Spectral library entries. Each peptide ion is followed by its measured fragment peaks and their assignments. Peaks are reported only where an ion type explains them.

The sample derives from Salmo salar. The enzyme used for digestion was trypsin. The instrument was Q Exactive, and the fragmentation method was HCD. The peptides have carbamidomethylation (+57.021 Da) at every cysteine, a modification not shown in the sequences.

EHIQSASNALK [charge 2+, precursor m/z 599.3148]
101.071 2 imm Q
110.072 16 imm H
129.102 27 y1-H2O
130.086 23 y1-NH3
147.113 30 y1
202.083 3 internal SN
223.155 6 internal HI-CO
239.113 7 a2
242.149 4 internal IQ
242.187 4 y2-H2O
249.098 100 b2-H2O
251.151 4 internal HI
260.196 9 y2
267.109 89 b2
273.119 4 internal ASN
331.234 5 y3
362.181 19 b3-H2O
379.207 5 internal HIQ
380.193 25 b3
445.276 3 y4
490.238 7 b4-H2O
532.308 8 y5
534.791 9 y10++
590.308 5 p-H2O++
690.377 19 y7
801.416 16 y8-NH3
818.436 25 y8
849.386 4 b8-H2O
920.420 5 b9-H2O
931.521 30 y9
938.429 5 b9
Estimated confidence: 99%

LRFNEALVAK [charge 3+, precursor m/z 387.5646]
102.055 32 imm E
120.081 60 imm F
129.102 68 y1-H2O
130.087 37 y1-NH3
147.113 94 y1
200.139 23 y2-H2O
201.124 7 y2-NH3
215.655 9 y4++
218.150 100 y2
253.166 34 b2-NH3
270.192 19 b2
284.197 11 internal ALV
317.219 50 y3
330.676 11 b5++
417.259 7 b3
430.301 44 y4
501.338 15 y5
503.307 10 a4
531.305 43 b4
632.352 26 a5
660.348 51 b5
714.362 8 b6-NH3
731.378 16 b6
Estimated confidence: 99%

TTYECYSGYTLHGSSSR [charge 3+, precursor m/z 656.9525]
102.055 3 imm E
110.072 8 imm H
133.043 12 imm C(cam)
136.076 100 imm Y
158.092 2 y1-NH3
175.108 28 a2
175.120 5 y1
185.092 10 b2-H2O
195.088 1 internal HG
203.103 19 b2
215.140 2 internal TL
223.108 2 internal YS-CO
233.093 2 internal YS-H2O
237.124 12 internal TY-CO
247.108 2 internal TY-H2O
251.104 2 internal YS
265.119 20 internal TY
272.070 4 internal EC-H2O
290.081 8 internal EC
290.114 3 internal YSG-H2O
293.113 15 internal YE
296.106 18 internal CY-CO
304.130 3 internal GYT-H2O
308.124 2 internal YSG
315.651 13 y6++
322.141 1 internal GYT
324.101 5 internal CY
348.155 9 b3-H2O
349.185 2 y3
372.192 3 y7++
393.122 1 internal CYS-H2O
411.134 2 internal CYS
422.716 3 y8++
435.132 3 internal YEC-H2O
436.215 4 y4
453.145 6 internal YEC
493.237 32 y5
504.248 4 y9++
532.761 7 y10++
567.273 2 y11-H2O++
576.275 12 y11++
612.285 2 y6-H2O
630.296 31 y6
728.819 2 y13-H2O++
729.314 2 y13-NH3++
737.830 7 y13++
743.378 11 y7
793.340 4 y14-H2O++
802.337 3 y14++
802.839 3 y14++ isotope
844.428 15 y8
1007.481 4 y9
1064.511 8 y10
1151.543 12 y11
1314.605 4 y12
Estimated confidence: 99%

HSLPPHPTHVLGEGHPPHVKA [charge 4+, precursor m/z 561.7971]
110.071 100 imm H
201.123 7 y2-NH3
207.087 3 b2-H2O
218.149 13 y2
225.097 18 b2
244.092 12 internal GEG
317.216 3 y3
320.171 4 b3-H2O
324.696 6 y6++
332.170 5 internal PPH
335.176 4 b6++
338.182 7 b3
431.239 7 internal PPHV
434.227 3 b8++
435.234 5 b4
454.280 3 y4
493.750 3 b9-H2O++
502.756 3 b9++
532.281 3 b5
532.940 2 b15+++
551.327 4 y5
559.330 6 internal PPHVK
636.334 5 y18+++
643.324 2 b18+++
648.381 18 y6
651.331 4 b6-H2O
669.341 4 b6
730.367 5 b14++
788.413 3 y15++
1028.535 3 y10
Estimated confidence: 99%